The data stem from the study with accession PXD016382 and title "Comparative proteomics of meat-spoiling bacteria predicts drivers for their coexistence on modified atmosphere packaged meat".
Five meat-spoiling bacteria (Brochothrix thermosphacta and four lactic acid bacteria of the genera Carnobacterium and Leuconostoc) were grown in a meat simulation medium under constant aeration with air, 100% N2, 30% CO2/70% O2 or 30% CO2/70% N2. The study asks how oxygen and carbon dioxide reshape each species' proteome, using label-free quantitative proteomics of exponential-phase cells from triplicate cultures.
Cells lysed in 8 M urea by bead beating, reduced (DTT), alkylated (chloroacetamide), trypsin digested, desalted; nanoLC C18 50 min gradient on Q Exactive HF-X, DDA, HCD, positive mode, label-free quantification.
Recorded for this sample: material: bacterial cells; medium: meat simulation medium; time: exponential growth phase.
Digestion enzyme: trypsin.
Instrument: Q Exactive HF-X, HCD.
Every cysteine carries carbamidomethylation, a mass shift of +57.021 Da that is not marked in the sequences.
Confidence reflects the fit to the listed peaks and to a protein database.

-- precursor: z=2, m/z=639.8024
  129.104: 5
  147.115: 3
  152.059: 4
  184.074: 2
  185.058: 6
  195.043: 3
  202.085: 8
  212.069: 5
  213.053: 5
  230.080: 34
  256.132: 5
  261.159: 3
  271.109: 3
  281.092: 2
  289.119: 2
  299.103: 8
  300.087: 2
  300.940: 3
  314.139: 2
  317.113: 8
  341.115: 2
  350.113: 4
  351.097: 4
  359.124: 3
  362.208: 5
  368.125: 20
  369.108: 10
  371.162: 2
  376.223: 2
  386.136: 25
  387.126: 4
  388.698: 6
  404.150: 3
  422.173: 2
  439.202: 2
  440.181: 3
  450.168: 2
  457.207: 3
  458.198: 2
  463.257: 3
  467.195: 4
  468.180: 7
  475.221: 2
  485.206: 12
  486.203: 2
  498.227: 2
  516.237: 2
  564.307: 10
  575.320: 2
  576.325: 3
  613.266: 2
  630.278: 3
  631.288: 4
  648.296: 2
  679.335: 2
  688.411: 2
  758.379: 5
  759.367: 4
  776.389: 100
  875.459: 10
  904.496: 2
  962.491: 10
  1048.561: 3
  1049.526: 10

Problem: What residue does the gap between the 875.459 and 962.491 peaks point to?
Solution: The two peaks differ by 87.032; this matches serine (S), residue mass 87.032.

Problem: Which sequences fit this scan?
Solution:
#1 DNSSVPDTTTNK (almost certain, 99%)

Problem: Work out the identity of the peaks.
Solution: {"776.389": "y7", "230.080": "b2", "386.136": "b4-H2O", "485.206": "b5-H2O", "962.491": "y9", "564.307": "y5", "875.459": "y8", "1049.526": "y10", "317.113": "b3", "299.103": "b3-H2O", "202.085": "a2", "388.698": "y7 2+", "362.208": "y3", "758.379": "y7-H2O", "212.069": "b2-H2O", "129.104": "y1-H2O", "213.053": "b2-NH3", "759.367": "y7-NH3", "631.288": "prec-NH3 2+", "261.159": "y2", "463.257": "y4", "404.150": "b4", "147.115": "y1", "630.278": "int(PDTTTN)", "679.335": "y6", "314.139": "int(PDT)", "516.237": "int(PDTTT)", "289.119": "a3", "300.087": "b3-NH3"}

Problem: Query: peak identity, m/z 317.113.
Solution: m/z 317.113, ion b3, the first 3 residues (DNS), charge 1+.

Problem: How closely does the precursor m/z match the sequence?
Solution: Using the theoretical m/z of 639.7940, one obtains an error of +13.1 ppm.

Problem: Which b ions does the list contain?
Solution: b2, b3 and b4.